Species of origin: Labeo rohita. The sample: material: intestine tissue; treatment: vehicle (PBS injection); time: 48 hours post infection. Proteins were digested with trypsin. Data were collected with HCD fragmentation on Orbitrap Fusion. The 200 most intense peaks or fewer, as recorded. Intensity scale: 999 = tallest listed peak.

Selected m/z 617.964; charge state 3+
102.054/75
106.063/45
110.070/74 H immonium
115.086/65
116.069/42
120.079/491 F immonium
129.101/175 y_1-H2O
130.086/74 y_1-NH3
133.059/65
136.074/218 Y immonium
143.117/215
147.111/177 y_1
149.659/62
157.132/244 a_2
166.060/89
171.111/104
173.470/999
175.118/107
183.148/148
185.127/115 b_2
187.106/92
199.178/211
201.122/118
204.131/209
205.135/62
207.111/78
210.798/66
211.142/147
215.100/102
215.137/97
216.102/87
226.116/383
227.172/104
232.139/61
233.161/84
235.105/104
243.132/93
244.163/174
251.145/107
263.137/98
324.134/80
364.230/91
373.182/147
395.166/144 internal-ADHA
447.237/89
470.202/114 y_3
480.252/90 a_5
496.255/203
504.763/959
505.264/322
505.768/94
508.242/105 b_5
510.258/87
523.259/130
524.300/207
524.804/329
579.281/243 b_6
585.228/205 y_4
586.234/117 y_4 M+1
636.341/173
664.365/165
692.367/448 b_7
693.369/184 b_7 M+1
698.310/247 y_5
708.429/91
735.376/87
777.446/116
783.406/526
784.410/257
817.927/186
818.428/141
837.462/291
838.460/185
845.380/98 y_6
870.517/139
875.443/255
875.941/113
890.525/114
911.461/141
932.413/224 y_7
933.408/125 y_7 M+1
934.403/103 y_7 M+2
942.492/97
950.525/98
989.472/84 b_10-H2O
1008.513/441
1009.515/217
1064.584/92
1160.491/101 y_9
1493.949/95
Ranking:
1. AIADHALPMSFLDC(cam)YK [99%]
Modified residues: carbamidomethylation on C14 | Theoretical neutral mass: 1850.8695 Da | Observed mass: 1850.870 Da